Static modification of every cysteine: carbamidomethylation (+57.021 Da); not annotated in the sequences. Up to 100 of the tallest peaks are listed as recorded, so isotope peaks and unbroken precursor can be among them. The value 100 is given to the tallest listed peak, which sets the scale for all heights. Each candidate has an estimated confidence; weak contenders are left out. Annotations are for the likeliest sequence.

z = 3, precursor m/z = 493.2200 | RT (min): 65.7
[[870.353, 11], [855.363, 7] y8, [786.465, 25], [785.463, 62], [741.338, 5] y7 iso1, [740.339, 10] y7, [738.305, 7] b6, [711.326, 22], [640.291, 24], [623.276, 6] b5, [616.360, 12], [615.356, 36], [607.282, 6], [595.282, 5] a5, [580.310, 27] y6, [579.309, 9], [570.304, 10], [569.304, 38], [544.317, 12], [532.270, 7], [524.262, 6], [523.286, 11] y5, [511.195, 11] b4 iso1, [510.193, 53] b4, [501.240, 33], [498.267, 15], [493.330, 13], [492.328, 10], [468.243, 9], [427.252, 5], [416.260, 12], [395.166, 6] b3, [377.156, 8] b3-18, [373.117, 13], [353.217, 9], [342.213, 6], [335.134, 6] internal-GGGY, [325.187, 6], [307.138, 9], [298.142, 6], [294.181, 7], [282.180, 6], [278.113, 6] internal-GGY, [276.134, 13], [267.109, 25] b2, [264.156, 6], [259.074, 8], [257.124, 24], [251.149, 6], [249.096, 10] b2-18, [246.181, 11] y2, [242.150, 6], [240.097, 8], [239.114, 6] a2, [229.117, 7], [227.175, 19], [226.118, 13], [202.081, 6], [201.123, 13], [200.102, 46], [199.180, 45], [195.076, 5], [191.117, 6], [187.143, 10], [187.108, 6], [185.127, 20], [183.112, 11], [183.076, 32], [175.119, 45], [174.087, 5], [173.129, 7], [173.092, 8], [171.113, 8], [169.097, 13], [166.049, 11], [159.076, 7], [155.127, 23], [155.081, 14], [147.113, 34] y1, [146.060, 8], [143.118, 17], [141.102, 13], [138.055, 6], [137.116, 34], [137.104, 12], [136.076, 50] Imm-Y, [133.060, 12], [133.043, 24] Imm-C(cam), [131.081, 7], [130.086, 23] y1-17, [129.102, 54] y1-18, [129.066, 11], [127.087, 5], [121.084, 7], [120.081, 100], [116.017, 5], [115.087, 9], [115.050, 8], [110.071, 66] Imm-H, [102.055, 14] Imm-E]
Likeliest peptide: HEQN[Deamidated]IDCGGGYVK
Estimated probability: 98%
Other possibilities: nothing close
Modifications: deamidation on N4; Calculated mass: 1476.6303 Da; Precursor mass error: +5.3 ppm; Bonds covered: 9 of 12; Source protein: Calreticulin (CALR, P27797); Location: 99-111; Organism: Homo sapiens; Precursor neutral mass: 1476.638 Da; Order taken from the database: H1-E2, G9-Y11

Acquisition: Origin (species): Homo sapiens. Recorded for this sample: material: ectopic endometriotic stromal cells; method: SILAC spike-in standard, Q Exactive LC-MS/MS. Digestion: trypsin. Fragmentation = HCD.